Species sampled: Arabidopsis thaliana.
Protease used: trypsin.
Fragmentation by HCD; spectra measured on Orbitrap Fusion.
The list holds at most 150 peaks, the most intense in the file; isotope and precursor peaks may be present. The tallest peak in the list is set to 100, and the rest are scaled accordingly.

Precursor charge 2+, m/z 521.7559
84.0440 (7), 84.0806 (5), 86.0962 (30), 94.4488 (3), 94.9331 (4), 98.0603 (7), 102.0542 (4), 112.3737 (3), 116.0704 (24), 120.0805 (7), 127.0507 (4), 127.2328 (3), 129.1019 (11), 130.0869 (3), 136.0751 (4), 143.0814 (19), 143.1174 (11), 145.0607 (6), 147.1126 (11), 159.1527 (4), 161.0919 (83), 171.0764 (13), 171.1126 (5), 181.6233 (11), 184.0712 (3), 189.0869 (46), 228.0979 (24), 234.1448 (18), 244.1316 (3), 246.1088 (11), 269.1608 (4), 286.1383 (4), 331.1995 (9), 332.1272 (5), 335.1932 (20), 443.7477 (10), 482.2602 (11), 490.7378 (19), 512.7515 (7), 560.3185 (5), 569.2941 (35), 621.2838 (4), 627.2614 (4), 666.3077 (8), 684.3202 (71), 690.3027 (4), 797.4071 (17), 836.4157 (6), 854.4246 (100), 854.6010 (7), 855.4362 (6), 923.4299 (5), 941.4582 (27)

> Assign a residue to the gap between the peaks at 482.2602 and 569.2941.
The gap equals 87.0339 and corresponds to serine (S), which has a residue mass of 87.0320.

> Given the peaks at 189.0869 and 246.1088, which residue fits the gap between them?
The match is glycine (G): gap 57.0219, residue mass 57.0215.

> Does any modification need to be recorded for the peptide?
No, nothing to report.

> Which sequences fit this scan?
TSGLDSFTSK 0.99

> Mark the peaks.
84.0806 is Imm-K-NH3; 86.0962 is Imm-L/I; 120.0805 is Imm-F; 127.0507 is internal-SG-H2O; 129.1019 is y(1)-H2O; 130.0869 is y(1)-NH3; 143.1174 is internal-GL-CO; 145.0607 is internal-SG; 147.1126 is y(1); 161.0919 is a(2); 171.0764 is b(2)-H2O; 171.1126 is internal-GL; 189.0869 is b(2); 228.0979 is b(3)-H2O; 234.1448 is y(2); 246.1088 is b(3); 286.1383 is internal-GLD; 335.1932 is y(3); 482.2602 is y(4); 512.7515 is parent-H2O²⁺; 569.2941 is y(5); 666.3077 is y(6)-H2O; 684.3202 is y(6); 690.3027 is b(7)-H2O; 797.4071 is y(7); 836.4157 is y(8)-H2O; 854.4246 is y(8); 941.4582 is y(9)

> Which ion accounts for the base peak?
The ion observed at m/z 854.4246 is y(8). It represents the last 8 residues (GLDSFTSK), charge 1+.